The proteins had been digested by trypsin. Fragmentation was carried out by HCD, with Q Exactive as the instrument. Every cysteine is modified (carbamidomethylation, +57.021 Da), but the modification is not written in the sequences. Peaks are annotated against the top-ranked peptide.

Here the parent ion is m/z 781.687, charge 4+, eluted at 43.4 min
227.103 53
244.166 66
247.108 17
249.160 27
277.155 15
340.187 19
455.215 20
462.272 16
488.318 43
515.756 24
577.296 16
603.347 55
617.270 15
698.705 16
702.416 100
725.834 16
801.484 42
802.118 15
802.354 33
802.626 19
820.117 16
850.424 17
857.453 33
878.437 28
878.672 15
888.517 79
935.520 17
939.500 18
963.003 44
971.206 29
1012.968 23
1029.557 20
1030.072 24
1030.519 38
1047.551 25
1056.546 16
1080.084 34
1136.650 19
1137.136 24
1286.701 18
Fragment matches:
| m/z | ion |
|---|---|
| 488.318 | y4 |
| 603.347 | y5 +D |
| 702.416 | y6 +V |
| 801.484 | y7 +V |
| 888.517 | y8 +S |
| 935.520 | y17++ |
| 1029.557 | y19++ +GM |
| 1080.084 | y20++ +T |
| 1286.701 | y24++ |
| 971.206 | y27+++ +PEL |
| 340.187 | internal LPE |
| 455.215 | internal PELN[+0.9840] |
Top candidate: VLPELN[+0.9840]GKLTGMAFRVPTPNVSVVDLTVR (moderate)